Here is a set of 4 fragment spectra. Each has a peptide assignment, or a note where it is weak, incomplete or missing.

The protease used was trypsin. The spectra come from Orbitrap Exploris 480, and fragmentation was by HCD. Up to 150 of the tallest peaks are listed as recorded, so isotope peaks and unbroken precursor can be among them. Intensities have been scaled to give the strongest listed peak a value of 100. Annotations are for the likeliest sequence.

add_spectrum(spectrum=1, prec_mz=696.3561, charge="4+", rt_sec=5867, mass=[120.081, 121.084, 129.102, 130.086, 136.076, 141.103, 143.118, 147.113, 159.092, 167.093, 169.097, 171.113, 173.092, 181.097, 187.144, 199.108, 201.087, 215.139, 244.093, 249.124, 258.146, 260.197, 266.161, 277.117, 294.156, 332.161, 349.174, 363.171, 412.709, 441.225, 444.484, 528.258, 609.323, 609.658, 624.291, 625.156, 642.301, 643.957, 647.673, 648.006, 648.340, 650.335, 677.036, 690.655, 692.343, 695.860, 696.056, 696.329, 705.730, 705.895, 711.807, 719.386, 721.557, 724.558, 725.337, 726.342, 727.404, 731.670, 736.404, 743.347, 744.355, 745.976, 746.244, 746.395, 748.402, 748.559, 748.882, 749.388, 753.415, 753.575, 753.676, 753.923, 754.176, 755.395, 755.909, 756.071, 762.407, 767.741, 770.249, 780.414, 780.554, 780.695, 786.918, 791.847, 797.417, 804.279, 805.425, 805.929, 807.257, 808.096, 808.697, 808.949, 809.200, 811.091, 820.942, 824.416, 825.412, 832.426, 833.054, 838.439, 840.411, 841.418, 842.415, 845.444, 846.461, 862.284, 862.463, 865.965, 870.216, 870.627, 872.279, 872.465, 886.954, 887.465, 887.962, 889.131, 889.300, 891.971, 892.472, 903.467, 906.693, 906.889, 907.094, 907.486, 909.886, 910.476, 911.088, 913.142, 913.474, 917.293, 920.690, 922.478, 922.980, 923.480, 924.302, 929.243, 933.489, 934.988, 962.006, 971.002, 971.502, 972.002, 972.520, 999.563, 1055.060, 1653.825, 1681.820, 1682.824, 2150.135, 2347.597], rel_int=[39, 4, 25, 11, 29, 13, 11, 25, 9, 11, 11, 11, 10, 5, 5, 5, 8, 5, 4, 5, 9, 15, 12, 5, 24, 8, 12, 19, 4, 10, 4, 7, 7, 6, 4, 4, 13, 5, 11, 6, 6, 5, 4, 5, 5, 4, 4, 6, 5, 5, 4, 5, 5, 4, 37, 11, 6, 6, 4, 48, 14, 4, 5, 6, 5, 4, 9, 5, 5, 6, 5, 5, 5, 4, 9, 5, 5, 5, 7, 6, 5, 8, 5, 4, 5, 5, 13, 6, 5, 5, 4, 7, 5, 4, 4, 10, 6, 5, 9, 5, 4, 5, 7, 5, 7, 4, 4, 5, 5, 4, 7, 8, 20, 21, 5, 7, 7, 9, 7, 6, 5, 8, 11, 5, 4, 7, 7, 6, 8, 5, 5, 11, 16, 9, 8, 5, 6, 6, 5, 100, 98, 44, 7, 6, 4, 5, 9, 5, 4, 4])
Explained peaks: y1 at 147.113 | y2 at 260.197 | y6 at 650.335 | y12++ at 692.343 | y13++ at 748.882 | y14++ at 805.425 | y15++ at 886.954 | y16++ at 922.478 | y17++ at 971.002 | y17+++ at 647.673 | b2 at 294.156 | b3 at 441.225 | b4 at 528.258 | b5 at 642.301 | b6 at 743.347 | b7 at 842.415 | y1-H2O at 129.102 | y1-NH3 at 130.086 | y17-H2O++ at 962.006 | b5-H2O at 624.291 | b6-H2O at 725.337 | b6-H2O++ at 363.171 | b7-H2O++ at 412.709 | b13-NH3++ at 748.402 | a1 at 167.093 | a2 at 266.161 | PA-CO internal at 141.103 | PA internal at 169.097 | PAY internal at 332.161 | F immonium at 120.081 | Y immonium at 136.076 | F immonium isotope at 121.084 | y17+++ isotope at 648.006 | y17+++ 2nd isotope at 648.340 | b6-H2O isotope at 726.342 | b6 isotope at 744.355 | y13++ isotope at 749.388 | y14++ isotope at 805.929 | y16++ isotope at 922.980 | y16++ 2nd isotope at 923.480 | y17++ isotope at 971.502 | y17++ 2nd isotope at 972.002
Top candidate: [Carbamidomethyl]-HVFSNTVPAYLLIRGDYESSSELK 0.60; else H[Carbamidomethyl]VFSNTVPAYLLIRGDYESSSELK 0.15; else something else 0.25
The doubt is over which residue is modified.

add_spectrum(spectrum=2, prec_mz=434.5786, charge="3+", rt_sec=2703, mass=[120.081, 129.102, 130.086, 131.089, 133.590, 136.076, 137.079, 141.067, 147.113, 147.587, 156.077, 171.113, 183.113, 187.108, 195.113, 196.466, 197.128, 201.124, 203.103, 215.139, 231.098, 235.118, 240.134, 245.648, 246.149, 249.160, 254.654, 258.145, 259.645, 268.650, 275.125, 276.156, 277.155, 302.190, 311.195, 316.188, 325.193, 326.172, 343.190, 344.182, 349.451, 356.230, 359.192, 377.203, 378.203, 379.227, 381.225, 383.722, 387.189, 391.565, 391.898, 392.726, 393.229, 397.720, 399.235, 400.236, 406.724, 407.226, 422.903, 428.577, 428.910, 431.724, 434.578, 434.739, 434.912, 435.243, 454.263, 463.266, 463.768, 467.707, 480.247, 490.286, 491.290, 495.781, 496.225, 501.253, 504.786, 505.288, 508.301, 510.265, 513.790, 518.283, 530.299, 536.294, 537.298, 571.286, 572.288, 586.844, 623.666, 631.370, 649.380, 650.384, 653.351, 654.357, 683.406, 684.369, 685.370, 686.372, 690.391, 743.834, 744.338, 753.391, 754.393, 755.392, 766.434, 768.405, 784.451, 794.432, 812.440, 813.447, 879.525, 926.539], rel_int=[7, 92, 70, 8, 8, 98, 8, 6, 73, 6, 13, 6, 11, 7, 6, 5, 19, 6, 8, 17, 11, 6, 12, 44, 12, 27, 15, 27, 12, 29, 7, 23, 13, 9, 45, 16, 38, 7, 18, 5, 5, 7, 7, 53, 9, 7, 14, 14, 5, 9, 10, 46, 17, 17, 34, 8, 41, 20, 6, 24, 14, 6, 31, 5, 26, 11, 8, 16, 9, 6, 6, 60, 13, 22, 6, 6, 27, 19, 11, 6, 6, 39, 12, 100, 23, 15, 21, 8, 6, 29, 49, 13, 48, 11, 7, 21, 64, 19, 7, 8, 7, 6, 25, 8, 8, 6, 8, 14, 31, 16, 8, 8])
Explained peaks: y1 at 147.113 | y2 at 276.156 | y3 at 377.203 | y4 at 490.286 | y4++ at 245.648 | y5 at 653.351 | y6 at 766.434 | y6++ at 383.722 | y8++ at 530.299 | y9++ at 586.844 | y9+++ at 391.565 | b3 at 399.235 | b4 at 536.294 | b4++ at 268.650 | b5 at 649.380 | b5++ at 325.193 | b6 at 812.440 | b6++ at 406.724 | b7++ at 463.266 | b8++ at 513.790 | y1-H2O at 129.102 | y1-NH3 at 130.086 | y2-H2O at 258.145 | y3-H2O at 359.192 | b3-H2O at 381.225 | b4-H2O at 518.283 | b4-H2O++ at 259.645 | b5-H2O at 631.370 | b5-H2O++ at 316.188 | b6-H2O at 794.432 | b6-H2O++ at 397.720 | b7-H2O++ at 454.263 | b8-H2O++ at 504.786 | a2 at 215.139 | a4 at 508.301 | a6 at 784.451 | parent-H2O+++ at 428.577 | parent+++ at 434.578 | TE-CO internal at 203.103 | TE internal at 231.098 | LY-CO internal at 249.160 | LY internal at 277.155 | LTE-H2O internal at 326.172 | LTE internal at 344.182 | YLT internal at 378.203 | LYLT internal at 491.290 | Y immonium at 136.076 | y1-NH3 isotope at 131.089 | Y immonium isotope at 137.079 | y4++ isotope at 246.149 | y9+++ isotope at 391.898 | b3 isotope at 400.236 | b6++ isotope at 407.226 | parent-H2O+++ isotope at 428.910 | parent+++ isotope at 434.912 | parent+++ 2nd isotope at 435.243 | b7++ isotope at 463.768 | b8-H2O++ isotope at 505.288 | b4 isotope at 537.298 | b5 isotope at 650.384 | y5 isotope at 654.357 | b6 isotope at 813.447
Top candidate: ELRHLYLTEK 0.99

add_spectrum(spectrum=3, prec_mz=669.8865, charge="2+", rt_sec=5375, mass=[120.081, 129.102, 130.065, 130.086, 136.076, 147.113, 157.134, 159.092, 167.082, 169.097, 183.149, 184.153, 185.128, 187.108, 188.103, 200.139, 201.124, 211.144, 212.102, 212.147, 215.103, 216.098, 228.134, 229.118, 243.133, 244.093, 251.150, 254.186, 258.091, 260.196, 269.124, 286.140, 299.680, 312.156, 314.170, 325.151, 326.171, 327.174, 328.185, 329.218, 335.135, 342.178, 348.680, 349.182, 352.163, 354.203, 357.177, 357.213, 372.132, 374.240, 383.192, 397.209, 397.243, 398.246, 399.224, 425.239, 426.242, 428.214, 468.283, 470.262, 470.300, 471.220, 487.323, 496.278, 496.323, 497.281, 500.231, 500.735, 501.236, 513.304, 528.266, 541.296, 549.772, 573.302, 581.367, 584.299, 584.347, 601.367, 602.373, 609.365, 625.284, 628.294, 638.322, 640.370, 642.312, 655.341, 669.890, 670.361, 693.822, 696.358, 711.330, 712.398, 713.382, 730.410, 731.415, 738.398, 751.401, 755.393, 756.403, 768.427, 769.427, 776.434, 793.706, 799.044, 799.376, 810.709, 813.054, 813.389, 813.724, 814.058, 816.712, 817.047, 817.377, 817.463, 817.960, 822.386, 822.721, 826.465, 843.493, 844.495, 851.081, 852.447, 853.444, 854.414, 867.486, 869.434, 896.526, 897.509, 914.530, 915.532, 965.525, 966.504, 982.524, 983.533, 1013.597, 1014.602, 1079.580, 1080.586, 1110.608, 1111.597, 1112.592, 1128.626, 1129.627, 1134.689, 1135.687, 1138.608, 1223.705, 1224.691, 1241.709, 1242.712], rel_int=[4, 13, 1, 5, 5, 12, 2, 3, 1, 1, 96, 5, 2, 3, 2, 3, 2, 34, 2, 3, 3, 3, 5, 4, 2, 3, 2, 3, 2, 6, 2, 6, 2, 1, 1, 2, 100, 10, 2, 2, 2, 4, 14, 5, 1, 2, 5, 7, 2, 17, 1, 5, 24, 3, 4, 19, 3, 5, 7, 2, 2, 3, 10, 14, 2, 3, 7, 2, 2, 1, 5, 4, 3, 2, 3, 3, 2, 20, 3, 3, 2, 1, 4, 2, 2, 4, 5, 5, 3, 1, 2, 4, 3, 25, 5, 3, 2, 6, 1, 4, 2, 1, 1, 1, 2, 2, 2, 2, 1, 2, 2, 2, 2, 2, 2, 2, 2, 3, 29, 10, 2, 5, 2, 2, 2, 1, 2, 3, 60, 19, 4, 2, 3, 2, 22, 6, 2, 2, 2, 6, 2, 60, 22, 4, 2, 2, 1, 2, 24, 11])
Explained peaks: y1 at 147.113 | y2 at 260.196 | y3 at 374.240 | y4 at 487.323 | y5 at 601.367 | y6 at 730.410 | y7 at 843.493 | y8 at 914.530 | y9 at 1013.597 | y10 at 1128.626 | y11 at 1241.709 | b2 at 211.144 | b3 at 326.171 | b4 at 425.239 | b5 at 496.278 | b6 at 609.365 | b7 at 738.398 | b8 at 852.447 | b9 at 965.525 | b10 at 1079.580 | y1-H2O at 129.102 | y1-NH3 at 130.086 | y3-NH3 at 357.213 | y4-NH3 at 470.300 | y6-H2O at 712.398 | y6-NH3 at 713.382 | y7-NH3 at 826.465 | y8-H2O at 896.526 | y8-NH3 at 897.509 | y10-H2O at 1110.608 | y10-NH3 at 1111.597 | y11-H2O at 1223.705 | y11-NH3 at 1224.691 | a2 at 183.149 | a4 at 397.243 | a5 at 468.283 | a6 at 581.367 | AL-CO internal at 157.134 | AL internal at 185.128 | DV-CO internal at 187.108 | NL-CO internal at 200.139 | LD-CO internal at 201.124 | DV internal at 215.103 | EN-CO internal at 216.098 | NL internal at 228.134 | LD internal at 229.118 | LE internal at 243.133 | EN internal at 244.093 | DVA internal at 286.140 | ALE internal at 314.170 | LDV internal at 328.185 | NLN internal at 342.178 | LEN internal at 357.177 | LDVA internal at 399.224 | ALEN internal at 428.214 | LENL internal at 470.262 | ENLN internal at 471.220 | a2 isotope at 184.153 | b2 isotope at 212.147 | b3 isotope at 327.174 | a4 isotope at 398.246 | b4 isotope at 426.242 | b5 isotope at 497.281 | y5 isotope at 602.373 | y6 isotope at 731.415 | y7 isotope at 844.495 | b8 isotope at 853.444 | y8 isotope at 915.532 | y9 isotope at 1014.602 | b10 isotope at 1080.586 | y10-NH3 isotope at 1112.592 | y10 isotope at 1129.627 | y11 isotope at 1242.712
Top candidate: PLDVALENLNLK 0.99

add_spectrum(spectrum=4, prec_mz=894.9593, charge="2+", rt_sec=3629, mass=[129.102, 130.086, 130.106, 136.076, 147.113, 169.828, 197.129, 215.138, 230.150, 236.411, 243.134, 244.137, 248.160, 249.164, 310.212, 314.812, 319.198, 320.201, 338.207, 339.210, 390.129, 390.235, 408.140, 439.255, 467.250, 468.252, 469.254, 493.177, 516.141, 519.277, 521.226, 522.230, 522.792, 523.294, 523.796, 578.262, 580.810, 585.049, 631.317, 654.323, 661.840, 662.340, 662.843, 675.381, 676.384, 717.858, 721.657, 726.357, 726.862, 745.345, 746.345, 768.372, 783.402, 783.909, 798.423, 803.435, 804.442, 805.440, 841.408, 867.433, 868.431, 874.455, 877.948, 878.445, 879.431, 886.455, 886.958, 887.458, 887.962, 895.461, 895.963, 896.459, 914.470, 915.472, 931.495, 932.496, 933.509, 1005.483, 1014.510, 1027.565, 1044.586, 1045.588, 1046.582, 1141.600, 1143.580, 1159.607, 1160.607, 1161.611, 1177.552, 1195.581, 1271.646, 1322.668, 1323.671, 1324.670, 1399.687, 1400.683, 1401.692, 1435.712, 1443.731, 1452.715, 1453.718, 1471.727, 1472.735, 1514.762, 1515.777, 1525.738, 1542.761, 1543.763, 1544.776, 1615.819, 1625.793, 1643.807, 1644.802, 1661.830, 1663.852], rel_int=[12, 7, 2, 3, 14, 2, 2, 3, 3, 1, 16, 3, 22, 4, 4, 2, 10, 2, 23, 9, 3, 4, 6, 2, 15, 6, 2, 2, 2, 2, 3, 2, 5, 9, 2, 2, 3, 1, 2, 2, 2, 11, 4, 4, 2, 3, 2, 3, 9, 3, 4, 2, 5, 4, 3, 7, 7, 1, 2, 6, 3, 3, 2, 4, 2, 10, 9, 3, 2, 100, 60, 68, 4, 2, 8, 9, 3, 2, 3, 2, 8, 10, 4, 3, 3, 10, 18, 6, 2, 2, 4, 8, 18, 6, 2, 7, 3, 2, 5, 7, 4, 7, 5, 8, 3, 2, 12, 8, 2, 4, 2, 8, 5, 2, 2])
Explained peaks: y1 at 147.113 | y2 at 248.160 | y3 at 319.198 | y4 at 390.235 | y5 at 519.277 | y6 at 675.381 | y7 at 803.435 | y8 at 931.495 | y9 at 1044.586 | y9++ at 522.792 | y10 at 1159.607 | y11 at 1322.668 | y11++ at 661.840 | y12++ at 726.357 | b3 at 338.207 | b4 at 467.250 | b6 at 745.345 | b11 at 1399.687 | y1-H2O at 129.102 | y1-NH3 at 130.086 | y2-H2O at 230.150 | y8-NH3 at 914.470 | y10-H2O at 1141.600 | b12-H2O at 1452.715 | b12-H2O++ at 726.862 | b14-NH3 at 1625.793 | a2 at 197.129 | a3 at 310.212 | a4 at 439.255 | parent-NH3++ at 886.455 | LE-CO internal at 215.138 | LE internal at 243.134 | EYD-H2O internal at 390.129 | EYD internal at 408.140 | LEYD internal at 521.226 | Y immonium at 136.076 | y1-H2O isotope at 130.106 | LE internal isotope at 244.137 | y2 isotope at 249.164 | y3 isotope at 320.201 | b3 isotope at 339.210 | b4 isotope at 468.252 | b4 2nd isotope at 469.254 | LEYD internal isotope at 522.230 | y6 isotope at 676.384 | parent-NH3++ isotope at 886.958 | parent-NH3++ 2nd isotope at 887.458 | parent-NH3++ 3rd isotope at 887.962 | y8-NH3 isotope at 915.472 | y8 isotope at 932.496 | y9 isotope at 1045.588 | y9 2nd isotope at 1046.582 | b12-H2O isotope at 1453.718
Top candidate: [Glu->pyro-Glu]-ELLEYDLQQREAATK 0.70; else something else 0.30